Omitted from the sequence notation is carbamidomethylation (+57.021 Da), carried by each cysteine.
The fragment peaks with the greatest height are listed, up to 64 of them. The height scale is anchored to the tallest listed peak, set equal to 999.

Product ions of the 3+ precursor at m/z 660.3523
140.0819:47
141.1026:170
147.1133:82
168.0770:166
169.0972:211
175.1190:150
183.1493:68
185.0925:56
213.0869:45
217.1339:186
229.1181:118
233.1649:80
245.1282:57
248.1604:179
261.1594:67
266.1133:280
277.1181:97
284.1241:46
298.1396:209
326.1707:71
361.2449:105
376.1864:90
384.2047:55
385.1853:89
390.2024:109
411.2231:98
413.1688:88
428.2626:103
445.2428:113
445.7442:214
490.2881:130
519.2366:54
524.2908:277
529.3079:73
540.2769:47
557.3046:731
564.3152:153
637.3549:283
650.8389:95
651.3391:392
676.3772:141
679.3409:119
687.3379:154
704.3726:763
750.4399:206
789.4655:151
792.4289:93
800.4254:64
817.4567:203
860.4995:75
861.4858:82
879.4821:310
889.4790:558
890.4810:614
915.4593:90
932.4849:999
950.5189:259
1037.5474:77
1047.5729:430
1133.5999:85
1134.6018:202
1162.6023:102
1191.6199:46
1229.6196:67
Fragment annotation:
147.1133 → y1
248.1604 → y2
361.2449 → y3
490.2881 → y4
637.3549 → y5
750.4399 → y6
879.4821 → y7
950.5189 → y8
1047.5729 → y9
524.2908 → y9++
1162.6023 → y10
428.2626 → b4
557.3046 → b5
704.3726 → b6
817.4567 → b7
932.4849 → b8
1229.6196 → b11
540.2769 → b5-NH3
800.4254 → b7-NH3
915.4593 → b8-NH3
529.3079 → a5
676.3772 → a6
789.4655 → a7
141.1026 → int(PA-CO)
169.0972 → int(PA)
185.0925 → int(DP-CO)
213.0869 → int(DP)
229.1181 → int(LD)
233.1649 → int(FL-CO)
261.1594 → int(FL)
277.1181 → int(EF)
284.1241 → int(DPA)
298.1396 → int(PAE)
326.1707 → int(LDP)
376.1864 → int(FLD)
390.2024 → int(EFL)
411.2231 → int(PAEI)
413.1688 → int(DPAE)
687.3379 → int(PAEIFE)
Assignment: RSLAEFLDPAEIFEITK
Match probability: 99%
Mods: none; Monoisotopic mass: 1978.0411 Da; Mass error: -3.1 ppm; Explained intensity: 65%; Bond coverage: 13 of 16; Residues whose order the peaks leave open: R1-A4
Probable co-eluting peptide: QGPFPLDLFER, charge 2, m/z 659.84; its peaks: y1 175.1190, y4 564.3152, y5 679.3409, y6 792.4289, y7 889.4790, y9 1133.5999

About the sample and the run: Origin (species): Frankia alni ACN14a. Conditions of this sample: strain: ACN14a. The peptides come from proteins digested with trypsin. Tandem mass spectra were obtained on Q Exactive.